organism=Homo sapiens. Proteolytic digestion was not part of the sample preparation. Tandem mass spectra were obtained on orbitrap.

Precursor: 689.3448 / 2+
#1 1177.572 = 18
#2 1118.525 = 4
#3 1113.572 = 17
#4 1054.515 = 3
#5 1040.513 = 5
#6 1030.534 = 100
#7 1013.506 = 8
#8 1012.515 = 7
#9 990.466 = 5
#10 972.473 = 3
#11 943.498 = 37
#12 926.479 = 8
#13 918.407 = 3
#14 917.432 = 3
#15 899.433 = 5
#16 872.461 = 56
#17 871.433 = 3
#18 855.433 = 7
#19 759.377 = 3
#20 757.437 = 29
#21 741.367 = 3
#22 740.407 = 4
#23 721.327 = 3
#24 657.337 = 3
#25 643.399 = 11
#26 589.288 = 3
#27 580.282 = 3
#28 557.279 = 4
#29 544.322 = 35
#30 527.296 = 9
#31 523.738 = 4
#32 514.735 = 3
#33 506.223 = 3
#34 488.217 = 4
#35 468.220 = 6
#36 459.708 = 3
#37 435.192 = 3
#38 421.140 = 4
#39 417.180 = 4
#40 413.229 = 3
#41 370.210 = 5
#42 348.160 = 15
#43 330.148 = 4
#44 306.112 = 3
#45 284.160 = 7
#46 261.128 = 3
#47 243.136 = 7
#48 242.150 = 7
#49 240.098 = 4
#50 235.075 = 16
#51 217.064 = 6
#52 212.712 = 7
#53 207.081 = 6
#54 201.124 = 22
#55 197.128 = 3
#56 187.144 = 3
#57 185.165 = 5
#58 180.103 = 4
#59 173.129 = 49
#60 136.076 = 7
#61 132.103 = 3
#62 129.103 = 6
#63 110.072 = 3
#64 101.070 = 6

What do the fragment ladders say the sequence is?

Precursor: m/z 689.3448; charge: 2+; neutral mass: 1376.675 Da.

From the C-terminus, the y series, with water plus one proton (19.018) as its origin:
y1 132.103: +113.085 = L/I
y? 544.322: +412.219 = a gap, left open
y? 643.399: +99.077 = V
y? 757.437: +114.038 = N
y? 872.461: +115.024 = D
y? 943.498: +71.037 = A
y? 1030.534: +87.036 = S
y? 1177.572: +147.038 = M(+15.99)
Taking the last y ion from MH+ leaves 200.11 = tentatively L/I + S, or T + V, order unknown

In the b series, reading runs from the N-terminus and begins at a proton (1.007):
b2 201.124: +200.117 = tentatively L/I + S, or T + V, order unknown
b3 348.160: +147.036 = M(+15.99)
b4 435.192: +87.032 = S
b5 506.223: +71.031 = A
b? 990.466: +484.243 = a gap, left open
b? 1118.525: +128.059 = Q
Whole peptide (MH+, less water) minus the last b ion: 241.15 = tentatively L/I + Q, order unknown

From b 990.466, y 544.322 and the neutral mass: 156.10 = R
From b 1118.525, y 132.103 and the neutral mass: 128.06 = Q

These singly charged ions give only part of the sequence: (200.117 Da)M[Oxidation]SADNVRQQL. Leu and Ile weigh the same, so both are written L.

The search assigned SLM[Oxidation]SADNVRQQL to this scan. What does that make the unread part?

200.117 Da is SL, whose residues add up to 200.116.
The whole peptide comes to 1376.672 Da, against 1376.675 measured.

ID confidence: 99%
Peak annotations:
1030.534 → y9
872.461 → y7
173.129 → a2
943.498 → y8
544.322 → y4
757.437 → y6
201.124 → b2
1177.572 → y10
1113.572 → y10-CH4SO
235.075 → int. M[Oxidation]S
348.160 → b3
643.399 → y5
527.296 → y4-NH3
926.479 → y8-NH3
1013.506 → y9-NH3
855.433 → y7-NH3
284.160 → b3-CH4SO
243.136 → y2-NH3
1012.515 → y9-H2O
242.150 → y2-H2O
207.081 → int. M[Oxidation]S-CO
217.064 → int. M[Oxidation]S-H2O
101.070 → Q immonium
990.466 → b9
370.210 → y3-H2O
417.180 → b4-H2O
488.217 → b5-H2O
330.148 → b3-H2O
740.407 → y6-NH3
421.140 → int. M[Oxidation]SAD
1118.525 → b10
580.282 → y10-H2O 2+
261.128 → int. LM[Oxidation]
306.112 → int. M[Oxidation]SA
506.223 → b5
413.229 → int. RQQ
435.192 → b4
589.288 → y10 2+
132.103 → y1